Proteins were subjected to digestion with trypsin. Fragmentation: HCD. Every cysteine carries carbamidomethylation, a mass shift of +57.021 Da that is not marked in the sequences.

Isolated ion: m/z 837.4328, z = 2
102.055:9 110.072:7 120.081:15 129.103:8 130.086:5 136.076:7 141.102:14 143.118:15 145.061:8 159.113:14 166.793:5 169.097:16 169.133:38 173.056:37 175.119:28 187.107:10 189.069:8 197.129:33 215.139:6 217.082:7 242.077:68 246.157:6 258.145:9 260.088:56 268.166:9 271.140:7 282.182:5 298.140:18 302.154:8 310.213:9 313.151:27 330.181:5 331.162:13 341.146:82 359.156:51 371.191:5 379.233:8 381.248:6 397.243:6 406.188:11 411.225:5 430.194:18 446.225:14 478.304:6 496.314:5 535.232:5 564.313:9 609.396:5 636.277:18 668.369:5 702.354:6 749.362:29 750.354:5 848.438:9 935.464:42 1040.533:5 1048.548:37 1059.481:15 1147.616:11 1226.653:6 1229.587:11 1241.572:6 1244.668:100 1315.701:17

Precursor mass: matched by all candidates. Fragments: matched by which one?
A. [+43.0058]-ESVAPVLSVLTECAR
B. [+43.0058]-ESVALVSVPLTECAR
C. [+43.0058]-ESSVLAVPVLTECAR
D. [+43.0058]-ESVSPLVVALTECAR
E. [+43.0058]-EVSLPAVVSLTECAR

Select A ([+43.0058]-ESVAPVLSVLTECAR).

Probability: 99%
Assigned peaks: 102.06 is immonium E | 141.10 is internal AP-CO | 145.06 is a1 | 159.11 is internal SV-CO | 169.10 is internal AP | 169.13 is internal PV-CO | 173.06 is b1 | 175.12 is y1 | 187.11 is internal SV | 197.13 is internal PV | 215.14 is internal LT | 242.08 is b2-H2O | 246.16 is y2 | 258.15 is internal SVA | 260.09 is b2 | 268.17 is internal VAP | 310.21 is internal PVL | 331.16 is a3 | 341.15 is b3-H2O | 359.16 is b3 | 381.25 is internal APVL | 397.24 is internal PVLS | 406.19 is y3 | 430.19 is b4 | 496.31 is internal PVLSV | 535.23 is y4 | 609.40 is internal PVLSVL | 636.28 is y5 | 749.36 is y6 | 848.44 is y7 | 935.46 is y8 | 1048.55 is y9 | 1147.62 is y10 | 1226.65 is y11-H2O | 1244.67 is y11 | 1315.70 is y12